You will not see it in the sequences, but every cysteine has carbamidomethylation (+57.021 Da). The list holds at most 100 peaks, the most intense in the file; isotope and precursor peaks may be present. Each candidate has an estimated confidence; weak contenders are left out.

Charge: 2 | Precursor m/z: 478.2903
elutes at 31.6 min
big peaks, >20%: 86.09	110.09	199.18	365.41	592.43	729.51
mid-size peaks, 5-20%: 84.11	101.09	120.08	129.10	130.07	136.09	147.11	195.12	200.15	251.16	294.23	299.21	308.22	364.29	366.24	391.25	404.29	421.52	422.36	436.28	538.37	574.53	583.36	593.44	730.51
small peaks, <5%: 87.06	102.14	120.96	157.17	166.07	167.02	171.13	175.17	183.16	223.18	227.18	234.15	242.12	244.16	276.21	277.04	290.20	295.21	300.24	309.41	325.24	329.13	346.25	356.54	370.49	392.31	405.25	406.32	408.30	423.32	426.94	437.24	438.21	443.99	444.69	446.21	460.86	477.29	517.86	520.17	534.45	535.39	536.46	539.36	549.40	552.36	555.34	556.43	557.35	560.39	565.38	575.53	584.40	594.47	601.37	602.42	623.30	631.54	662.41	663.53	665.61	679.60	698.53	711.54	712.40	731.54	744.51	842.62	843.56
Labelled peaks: 365.41: y6^2 | 110.09: Imm-H | 729.51: y6 | 592.43: y5 | 199.18: a2 | 120.08: Imm-F | 730.51: y6 13C | 129.10: y1-H2O | 147.11: y1 | 422.36: y3 | 294.23: y2 | 593.44: y5 13C | 364.29: b3 | 276.21: y2-H2O | 535.39: y4 | 346.25: b3-H2O | 662.41: b6 | 227.18: b2 | 423.32: y3 13C | 712.40: y6-NH3 | 663.53: b6 13C | 534.45: b5 | 536.46: y4 13C
Best hit: LIHGIQFK, 0.99
Modified residues: none; Chemical formula: C46H74N12O10; Calculated monoisotopic mass: 954.5651 Da; Precursor mass error: +1.0 ppm; Intensity explained: 51%; Cleavages seen: 6 of 7; Organism: Toxoplasma gondii; Residues whose order the peaks leave open: none

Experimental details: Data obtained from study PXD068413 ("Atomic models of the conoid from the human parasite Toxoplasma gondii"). The biological source of the sample is Toxoplasma gondii. Isolated conoid preparation run on 12% Bis-Tris SDS-PAGE, lanes cut into three sections and pooled, in-gel trypsin digestion; 2 h gradient on C18 CSH nanocolumn, Orbitrap Eclipse OT-IT-HCD. Peptides were generated by digestion with trypsin. Mass spectrometer: Orbitrap Eclipse. MS2 resolution: low (0.5 m/z tolerance).